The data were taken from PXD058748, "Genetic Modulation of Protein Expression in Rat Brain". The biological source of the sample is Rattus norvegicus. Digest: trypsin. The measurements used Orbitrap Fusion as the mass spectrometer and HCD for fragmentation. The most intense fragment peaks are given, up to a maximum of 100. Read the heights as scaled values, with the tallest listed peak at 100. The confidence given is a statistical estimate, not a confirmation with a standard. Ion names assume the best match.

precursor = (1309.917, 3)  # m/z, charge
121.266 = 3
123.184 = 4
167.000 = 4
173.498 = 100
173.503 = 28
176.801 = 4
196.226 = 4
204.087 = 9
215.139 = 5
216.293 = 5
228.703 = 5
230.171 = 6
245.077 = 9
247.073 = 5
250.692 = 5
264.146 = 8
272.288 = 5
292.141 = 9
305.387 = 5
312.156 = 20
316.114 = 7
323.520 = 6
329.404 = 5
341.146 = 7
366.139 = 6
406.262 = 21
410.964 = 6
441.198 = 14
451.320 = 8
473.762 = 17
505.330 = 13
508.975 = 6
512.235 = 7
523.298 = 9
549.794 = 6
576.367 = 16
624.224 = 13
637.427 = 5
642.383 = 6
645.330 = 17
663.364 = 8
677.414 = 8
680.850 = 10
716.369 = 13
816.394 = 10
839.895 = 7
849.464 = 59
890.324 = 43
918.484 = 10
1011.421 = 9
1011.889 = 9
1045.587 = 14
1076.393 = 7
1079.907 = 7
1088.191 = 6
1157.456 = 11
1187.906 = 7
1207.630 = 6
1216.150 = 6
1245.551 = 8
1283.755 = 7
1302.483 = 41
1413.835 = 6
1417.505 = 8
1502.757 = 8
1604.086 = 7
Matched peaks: 624.22 y4, 890.32 y6, 1076.39 y8, 1302.48 y10, 1417.51 y11, 1079.91 y17^2, 406.26 b1, 505.33 b2, 576.37 b3, 677.41 b4, 849.46 b6, 1045.59 b8, 1502.76 b13, 292.14 int PGH, 312.16 int DPV, 316.11 int DEA, 341.15 int PQD, 441.20 int PVDE, 512.24 int PVDEA
Putative peptide: [TMTpro]-TVATGDPVDEAAALPGHPQDTYDPEADHEC[Carbamidomethyl]C[Carbamidomethyl]ER
Confidence in the match: very likely
PTMs: a TMTpro tag on the N-terminus, carbamidomethylation on C30 and carbamidomethylation on C31; Monoisotopic mass: 3926.7284 Da; Explained intensity: 42%; Bond coverage: 13 of 32; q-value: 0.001; Protein: Potassium voltage-gated channel subfamily A member 2 (Kcna2, P63142); Protein positions: 2-34; Protein's organism: Rattus norvegicus; Stretches of unproven order: G5-D6, P7-V8, D9-A13, L14-G16, H17-Y22, P24-E25, A26-D27, H28-E29, C30-R33